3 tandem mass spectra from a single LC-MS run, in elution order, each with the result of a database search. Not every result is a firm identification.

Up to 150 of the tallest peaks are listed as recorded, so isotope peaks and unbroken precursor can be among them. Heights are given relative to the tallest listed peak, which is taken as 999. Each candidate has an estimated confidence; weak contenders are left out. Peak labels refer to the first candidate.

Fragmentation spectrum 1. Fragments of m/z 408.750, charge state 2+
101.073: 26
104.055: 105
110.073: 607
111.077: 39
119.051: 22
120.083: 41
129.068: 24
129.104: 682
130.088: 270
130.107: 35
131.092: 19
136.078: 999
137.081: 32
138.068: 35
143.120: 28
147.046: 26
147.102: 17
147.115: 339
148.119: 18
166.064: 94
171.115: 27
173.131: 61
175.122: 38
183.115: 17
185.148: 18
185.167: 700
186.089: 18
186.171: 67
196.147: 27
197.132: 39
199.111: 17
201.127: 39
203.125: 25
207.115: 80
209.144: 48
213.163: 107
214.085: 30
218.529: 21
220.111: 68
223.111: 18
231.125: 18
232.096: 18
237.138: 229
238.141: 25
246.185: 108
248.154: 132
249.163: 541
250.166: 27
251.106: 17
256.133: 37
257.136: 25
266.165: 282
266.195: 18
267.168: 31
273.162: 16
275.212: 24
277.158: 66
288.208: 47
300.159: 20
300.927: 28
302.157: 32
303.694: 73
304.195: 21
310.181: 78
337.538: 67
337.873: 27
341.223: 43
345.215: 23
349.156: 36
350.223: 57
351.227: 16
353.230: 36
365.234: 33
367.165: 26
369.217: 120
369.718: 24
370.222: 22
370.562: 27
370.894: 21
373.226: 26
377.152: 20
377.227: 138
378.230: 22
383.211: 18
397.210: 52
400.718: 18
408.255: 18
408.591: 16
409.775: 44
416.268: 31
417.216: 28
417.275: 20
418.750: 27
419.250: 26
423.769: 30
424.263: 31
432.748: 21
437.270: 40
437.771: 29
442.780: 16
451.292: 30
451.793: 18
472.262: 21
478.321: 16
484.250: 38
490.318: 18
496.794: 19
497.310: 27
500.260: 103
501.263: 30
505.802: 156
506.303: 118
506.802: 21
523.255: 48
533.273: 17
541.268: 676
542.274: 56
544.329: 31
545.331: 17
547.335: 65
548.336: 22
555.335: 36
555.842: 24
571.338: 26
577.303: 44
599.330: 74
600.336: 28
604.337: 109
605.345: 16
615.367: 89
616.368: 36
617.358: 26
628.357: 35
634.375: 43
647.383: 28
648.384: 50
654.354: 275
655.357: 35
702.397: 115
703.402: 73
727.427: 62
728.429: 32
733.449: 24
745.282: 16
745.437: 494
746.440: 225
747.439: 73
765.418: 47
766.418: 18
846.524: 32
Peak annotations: y1+ +R at 175.122, y3+ +IQ at 416.268, y4+ +Q at 544.329, y5+ +A at 615.367, y6+ +S at 702.397, b2+ +LS at 201.127, b2-H2O+ at 183.115, a2+ at 173.131, immonium Q at 101.073, y4+ isotope at 545.331, y5+ isotope at 616.368, y6+ isotope at 703.402
Possible identities: {"LSAQIQR at M+1": 0.40, "LSAQLQR at M+1": 0.10}

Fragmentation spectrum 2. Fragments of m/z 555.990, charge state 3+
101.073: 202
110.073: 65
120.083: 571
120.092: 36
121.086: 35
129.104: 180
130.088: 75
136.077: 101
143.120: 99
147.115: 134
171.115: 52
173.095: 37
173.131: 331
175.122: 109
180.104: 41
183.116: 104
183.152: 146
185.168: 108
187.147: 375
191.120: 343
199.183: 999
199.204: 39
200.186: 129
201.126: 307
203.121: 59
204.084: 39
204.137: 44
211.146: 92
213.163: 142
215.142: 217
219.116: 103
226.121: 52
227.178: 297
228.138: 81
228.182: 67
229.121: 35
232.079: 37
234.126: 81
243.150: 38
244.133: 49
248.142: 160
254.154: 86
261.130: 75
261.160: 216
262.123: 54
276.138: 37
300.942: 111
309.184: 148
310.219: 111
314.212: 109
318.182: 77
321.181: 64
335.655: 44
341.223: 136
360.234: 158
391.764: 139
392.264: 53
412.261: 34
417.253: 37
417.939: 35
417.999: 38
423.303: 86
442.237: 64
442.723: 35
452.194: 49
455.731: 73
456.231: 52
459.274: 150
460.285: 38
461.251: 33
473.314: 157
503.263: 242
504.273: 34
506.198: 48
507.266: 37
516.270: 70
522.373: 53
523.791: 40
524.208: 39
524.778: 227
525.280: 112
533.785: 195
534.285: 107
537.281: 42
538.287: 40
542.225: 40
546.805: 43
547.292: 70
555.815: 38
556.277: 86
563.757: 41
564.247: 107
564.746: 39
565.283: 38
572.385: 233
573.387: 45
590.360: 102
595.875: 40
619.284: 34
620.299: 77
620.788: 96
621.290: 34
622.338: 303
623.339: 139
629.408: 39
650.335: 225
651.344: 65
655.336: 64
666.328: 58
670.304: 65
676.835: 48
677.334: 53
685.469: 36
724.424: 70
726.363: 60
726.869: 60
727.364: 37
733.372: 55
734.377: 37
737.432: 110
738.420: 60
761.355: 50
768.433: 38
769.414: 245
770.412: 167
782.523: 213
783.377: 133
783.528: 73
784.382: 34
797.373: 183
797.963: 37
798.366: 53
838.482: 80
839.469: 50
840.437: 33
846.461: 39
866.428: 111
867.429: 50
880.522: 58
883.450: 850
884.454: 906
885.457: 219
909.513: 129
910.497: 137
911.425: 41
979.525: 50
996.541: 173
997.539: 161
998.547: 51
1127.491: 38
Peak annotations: y1+ +K at 147.115, y2+ +N at 261.160, y3+ +V at 360.234, y4+ +I at 473.314, y5+ +V at 572.385, y6+ +I at 685.469, y7+ +P at 782.523, y7++ at 391.764, y10++ +H[+57.0215]LT at 595.875, y12++ +EQ at 724.424, y13++ +F at 797.963, b2+ +AF at 219.116, b5+ +EQH[+57.0215] at 670.304, b5++ at 335.655, b7++ +LT at 442.723, y1-H2O+ at 129.104, y1-NH3+ at 130.088, y2-H2O+ at 243.150, y2-NH3+ at 244.133, b7-H2O+ at 866.428, a2+ at 191.120, immonium Q at 101.073, immonium H at 110.073, immonium F at 120.083, immonium F isotope at 121.086, y7++ isotope at 392.264, y5+ isotope at 573.387, y7+ isotope at 783.528, b7-H2O+ isotope at 867.429
Possible identities: {"AFEQH[+57.0215]LTPIVIVNK": 0.70}

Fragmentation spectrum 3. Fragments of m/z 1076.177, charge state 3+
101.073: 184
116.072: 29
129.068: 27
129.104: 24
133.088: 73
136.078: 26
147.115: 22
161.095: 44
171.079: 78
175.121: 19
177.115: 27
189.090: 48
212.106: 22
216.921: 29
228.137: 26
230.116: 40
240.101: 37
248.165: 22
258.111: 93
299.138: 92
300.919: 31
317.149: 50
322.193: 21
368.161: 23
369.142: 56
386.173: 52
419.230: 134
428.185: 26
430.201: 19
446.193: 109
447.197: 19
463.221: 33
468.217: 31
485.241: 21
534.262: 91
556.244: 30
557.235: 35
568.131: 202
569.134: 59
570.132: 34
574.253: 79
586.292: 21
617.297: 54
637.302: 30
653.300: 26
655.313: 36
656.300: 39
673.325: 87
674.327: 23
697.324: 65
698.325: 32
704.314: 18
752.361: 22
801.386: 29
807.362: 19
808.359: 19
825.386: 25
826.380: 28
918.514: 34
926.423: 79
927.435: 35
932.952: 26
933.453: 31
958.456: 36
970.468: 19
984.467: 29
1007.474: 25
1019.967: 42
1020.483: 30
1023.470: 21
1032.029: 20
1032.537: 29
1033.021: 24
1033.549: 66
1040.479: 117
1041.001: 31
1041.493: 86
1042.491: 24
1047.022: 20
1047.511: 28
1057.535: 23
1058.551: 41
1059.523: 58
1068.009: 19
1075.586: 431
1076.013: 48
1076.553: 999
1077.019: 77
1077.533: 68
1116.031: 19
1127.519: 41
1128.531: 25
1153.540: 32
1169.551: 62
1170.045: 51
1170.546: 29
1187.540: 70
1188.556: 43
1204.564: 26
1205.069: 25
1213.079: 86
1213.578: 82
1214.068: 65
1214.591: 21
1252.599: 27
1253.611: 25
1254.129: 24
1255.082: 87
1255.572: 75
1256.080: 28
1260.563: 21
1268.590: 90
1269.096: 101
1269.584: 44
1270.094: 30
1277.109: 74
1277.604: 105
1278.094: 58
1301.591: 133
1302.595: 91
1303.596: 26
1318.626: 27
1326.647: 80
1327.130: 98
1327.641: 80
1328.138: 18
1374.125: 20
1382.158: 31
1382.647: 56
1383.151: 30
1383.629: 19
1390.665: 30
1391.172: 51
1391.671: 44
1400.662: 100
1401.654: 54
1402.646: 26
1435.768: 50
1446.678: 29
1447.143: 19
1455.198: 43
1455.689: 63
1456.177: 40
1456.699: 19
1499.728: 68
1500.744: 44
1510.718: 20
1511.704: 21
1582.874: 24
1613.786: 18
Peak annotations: y1+ +K at 147.115, y2+ +T at 248.165, y4+ +GN at 419.230, y5+ +D at 534.262, y6+ +Y at 697.324, y7+ +Q at 825.386, y8+ +T at 926.423, y9+ +N at 1040.479, y10+ +F at 1187.540, y11+ +N at 1301.591, y12+ +V at 1400.662, y13+ +V at 1499.728, y16++ +HDI at 932.952, y18++ +SE at 1041.001, y20++ +WA at 1169.551, y21++ +S at 1213.079, y22++ +Q at 1277.109, y23++ +V at 1326.647, y24++ +Q at 1390.665, y25++ +E at 1455.198, y25+++ at 970.468, b2+ +ST at 189.090, b3+ +Q at 317.149, b4+ +E at 446.193, b5+ +Q at 574.253, b6+ +V at 673.325, b7+ +Q at 801.386, b14++ at 807.362, y1-H2O+ at 129.104, y2-NH3++ at 116.072, y7-NH3+ at 808.359, y12-NH3+ at 1383.629, y21-NH3++ at 1204.564, y22-NH3++ at 1268.590, y24-NH3++ at 1382.158, y25-NH3++ at 1446.678, y26-NH3++ at 1510.718, b2-H2O+ at 171.079, b3-H2O+ at 299.138, b4-H2O+ at 428.185, b5-H2O+ at 556.244, b5-NH3+ at 557.235, b6-H2O+ at 655.313, b6-NH3+ at 656.300, b10-H2O+ at 1127.519, a2+ at 161.095, int TQ-H2O at 212.106, int QV at 228.137, int TQ at 230.116, int QE-H2O at 240.101, int QE at 258.111, int QEQ-H2O at 368.161, int QEQ at 386.173, int QEQV at 485.241, immonium Q at 101.073, immonium Y at 136.078, b4+ isotope at 447.197, b6+ isotope at 674.327, y6+ isotope at 698.325, y16++ isotope at 933.453, b10-H2O+ isotope at 1128.531, y20++ isotope at 1170.045, y20++ 2nd isotope at 1170.546, y21-NH3++ isotope at 1205.069, y21++ isotope at 1213.578, y22-NH3++ isotope at 1269.096, y22++ isotope at 1277.604, y11+ isotope at 1302.595, y11+ 2nd isotope at 1303.596, y24-NH3++ isotope at 1382.647, y24-NH3++ 2nd isotope at 1383.151, y24++ isotope at 1391.172, y24++ 2nd isotope at 1391.671, y12+ isotope at 1401.654, y12+ 2nd isotope at 1402.646, y25++ isotope at 1455.689, y13+ isotope at 1500.744
Possible identities: {"STQEQVQSWASEHDIVVNFNTQYDGNTK at M+1": 0.99}

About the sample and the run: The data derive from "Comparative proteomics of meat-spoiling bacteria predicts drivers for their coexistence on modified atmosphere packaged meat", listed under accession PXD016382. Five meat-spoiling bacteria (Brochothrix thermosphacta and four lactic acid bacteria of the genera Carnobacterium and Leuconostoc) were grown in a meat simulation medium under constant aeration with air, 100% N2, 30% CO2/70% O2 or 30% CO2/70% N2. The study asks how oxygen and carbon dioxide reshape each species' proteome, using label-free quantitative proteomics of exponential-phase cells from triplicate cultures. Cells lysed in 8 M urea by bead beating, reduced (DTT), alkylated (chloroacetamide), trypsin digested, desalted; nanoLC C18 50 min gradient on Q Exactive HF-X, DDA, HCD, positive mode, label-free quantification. The sample was digested using trypsin. How were the spectra acquired? On Q Exactive HF-X, using HCD.